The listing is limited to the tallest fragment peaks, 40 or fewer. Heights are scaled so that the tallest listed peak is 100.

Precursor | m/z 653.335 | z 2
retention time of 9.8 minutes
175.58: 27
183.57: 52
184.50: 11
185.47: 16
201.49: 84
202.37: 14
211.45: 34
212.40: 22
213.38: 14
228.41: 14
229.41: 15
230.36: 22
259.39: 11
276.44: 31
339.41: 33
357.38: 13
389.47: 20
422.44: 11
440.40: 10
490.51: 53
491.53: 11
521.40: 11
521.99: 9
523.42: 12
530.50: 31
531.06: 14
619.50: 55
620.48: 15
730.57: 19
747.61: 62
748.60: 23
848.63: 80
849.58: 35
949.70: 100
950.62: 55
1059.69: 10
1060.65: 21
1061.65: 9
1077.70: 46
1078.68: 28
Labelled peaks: 276.44 is y2, 389.47 is y3, 490.51 is y4, 619.50 is y5, 747.61 is y6, 848.63 is y7, 949.70 is y8, 1077.70 is y9, 229.41 is b2, 357.38 is b3, 259.39 is y2-NH3, 730.57 is y6-NH3, 1059.69 is y9-H2O, 1060.65 is y9-NH3, 339.41 is b3-H2O, 440.40 is b4-H2O, 491.53 is y4 M+1, 620.48 is y5 M+1, 748.60 is y6 M+1, 849.58 is y7 M+1, 950.62 is y8 M+1, 1061.65 is y9-NH3 M+1, 1078.68 is y9 M+1
Peptide candidates:
  EVQTTQETITR, confident
Theoretical neutral mass: 1304.6572 Da
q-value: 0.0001
Protein's organism: Apis mellifera
Measured neutral mass: 1304.655 Da
Order not shown by the fragments: E1-V2, T10-R11

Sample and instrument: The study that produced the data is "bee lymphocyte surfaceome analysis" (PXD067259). The material is from Apis mellifera. Conditions of this sample: material: hemocytes; extract: cell-surface tryptic shaving peptides. Protein cleavage by trypsin. Setup: Orbitrap Exploris 240, HCD. Low-resolution MS/MS; allow 0.5 m/z on fragment masses.